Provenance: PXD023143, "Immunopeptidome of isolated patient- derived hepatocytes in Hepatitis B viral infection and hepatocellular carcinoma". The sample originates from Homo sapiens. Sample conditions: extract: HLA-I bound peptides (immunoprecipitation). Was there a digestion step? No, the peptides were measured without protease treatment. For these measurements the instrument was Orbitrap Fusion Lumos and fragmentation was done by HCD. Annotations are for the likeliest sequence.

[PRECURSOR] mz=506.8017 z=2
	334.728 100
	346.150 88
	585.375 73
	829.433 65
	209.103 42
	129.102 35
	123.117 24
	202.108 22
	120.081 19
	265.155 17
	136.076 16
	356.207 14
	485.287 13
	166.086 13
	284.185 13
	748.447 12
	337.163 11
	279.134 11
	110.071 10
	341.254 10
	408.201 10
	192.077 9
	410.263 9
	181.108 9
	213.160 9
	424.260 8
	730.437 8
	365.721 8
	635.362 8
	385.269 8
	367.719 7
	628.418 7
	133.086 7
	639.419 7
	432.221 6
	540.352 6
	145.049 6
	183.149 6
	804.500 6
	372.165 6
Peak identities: immonium H 110.071, immonium F 120.081, y1 166.086, a2 181.108, b2 209.103, y2 265.155, b3 337.163, internal VKI 341.254, b7-H2O 2+ 365.721, b4 408.201, b8 2+ 424.260, b6 635.362, b7-H2O 730.437, b7 748.447, y7 804.500
Top candidate: AHQAVKIVF - confident, 99%
Modified residues: none | Formula: C48H77N13O11 | Monoisotopic mass: 1011.5866 Da | Bond coverage: 6 of 8 | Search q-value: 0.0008 | From protein: N-acetyl-D-glucosamine kinase (NAGK, Q9UJ70) | Organism: Homo sapiens | Order not shown by the fragments: A1-H2, V5-K6